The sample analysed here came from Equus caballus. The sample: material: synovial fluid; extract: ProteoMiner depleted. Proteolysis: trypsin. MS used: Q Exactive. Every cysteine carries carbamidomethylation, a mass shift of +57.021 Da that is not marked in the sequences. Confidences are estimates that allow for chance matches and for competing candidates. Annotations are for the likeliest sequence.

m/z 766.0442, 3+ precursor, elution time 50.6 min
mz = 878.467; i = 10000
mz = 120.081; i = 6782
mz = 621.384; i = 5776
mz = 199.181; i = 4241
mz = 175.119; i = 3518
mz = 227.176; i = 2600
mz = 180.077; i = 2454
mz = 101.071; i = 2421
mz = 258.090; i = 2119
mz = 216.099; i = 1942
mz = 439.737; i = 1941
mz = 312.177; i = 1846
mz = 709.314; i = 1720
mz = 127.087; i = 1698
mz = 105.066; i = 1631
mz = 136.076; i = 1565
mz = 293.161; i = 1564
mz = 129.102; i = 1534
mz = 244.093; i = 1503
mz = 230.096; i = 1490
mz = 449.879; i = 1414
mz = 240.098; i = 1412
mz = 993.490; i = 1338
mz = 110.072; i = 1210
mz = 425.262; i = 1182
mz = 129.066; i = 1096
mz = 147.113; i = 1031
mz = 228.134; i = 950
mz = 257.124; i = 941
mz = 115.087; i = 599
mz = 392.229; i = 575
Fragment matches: 175.119 is y1, 312.177 is y2, 425.262 is y3, 621.384 is y5, 878.467 is y7, 439.737 is y7++, 993.490 is y8, 227.176 is b2, 199.181 is a2, 216.099 is internal-SQ, 230.096 is internal-PC-CO, 244.093 is internal-QD, 257.124 is internal-QQ, 258.090 is internal-PC, 101.071 is imm Q, 110.072 is imm H, 120.081 is imm F
Proposed peptide: LLSQQQADGSFQDPCPVIHR
Confidence in the match: fairly high
Molecular formula: C98H154N30O32S
Calculated monoisotopic mass: 2295.1066 Da
Cleavages seen: 7 of 19
Protein: C4a anaphylatoxin (LOC100059239, A0A9L0R7H5)
Taxon: Equus caballus
Precursor neutral mass: 2295.111 Da
Specificity: one end was not made by the enzyme
Residues whose order the peaks leave open: S3-Q12, P14-C15, P16-V17